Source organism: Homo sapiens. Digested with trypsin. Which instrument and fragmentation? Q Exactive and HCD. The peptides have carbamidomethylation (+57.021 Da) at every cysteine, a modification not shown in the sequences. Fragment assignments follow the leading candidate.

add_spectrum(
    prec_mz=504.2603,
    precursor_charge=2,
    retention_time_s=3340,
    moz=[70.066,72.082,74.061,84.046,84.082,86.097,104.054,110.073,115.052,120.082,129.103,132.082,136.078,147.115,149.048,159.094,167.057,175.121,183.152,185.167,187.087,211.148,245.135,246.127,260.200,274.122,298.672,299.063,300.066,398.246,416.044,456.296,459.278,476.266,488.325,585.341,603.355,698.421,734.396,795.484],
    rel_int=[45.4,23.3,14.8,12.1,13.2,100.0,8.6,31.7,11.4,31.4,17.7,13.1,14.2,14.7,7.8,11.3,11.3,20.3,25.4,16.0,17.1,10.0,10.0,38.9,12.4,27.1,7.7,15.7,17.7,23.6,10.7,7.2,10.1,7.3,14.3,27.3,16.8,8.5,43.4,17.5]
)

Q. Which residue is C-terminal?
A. R = arginine.

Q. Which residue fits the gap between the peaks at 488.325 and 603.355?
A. The spacing comes out at 115.030. That corresponds to aspartate (D), residue mass 115.027.

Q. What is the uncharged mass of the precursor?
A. 1006.506 Da [(m/z − 1.00728) × 2].

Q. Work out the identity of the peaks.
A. imm. V at 72.08 | imm. T at 74.06 | imm. L/I at 86.10 | imm. M at 104.05 | imm. W at 159.09 | y1 at 175.12 | a2 at 246.13 | b2 at 274.12 | y4 at 488.33 | y5-H2O at 585.34 | y5 at 603.36 | y6 at 734.40

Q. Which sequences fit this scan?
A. SWMDTVIR, 0.98

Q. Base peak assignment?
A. At m/z 86.097 the ion is imm. L/I, which denotes the immonium ion of leucine or isoleucine.

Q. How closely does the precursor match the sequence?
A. The calculated value is m/z 504.2526, and the resulting error is +15.3 ppm.

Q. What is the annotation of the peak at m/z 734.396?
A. m/z 734.396 = y6; the last 6 residues (MDTVIR), charge 1+.

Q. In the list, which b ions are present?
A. b2.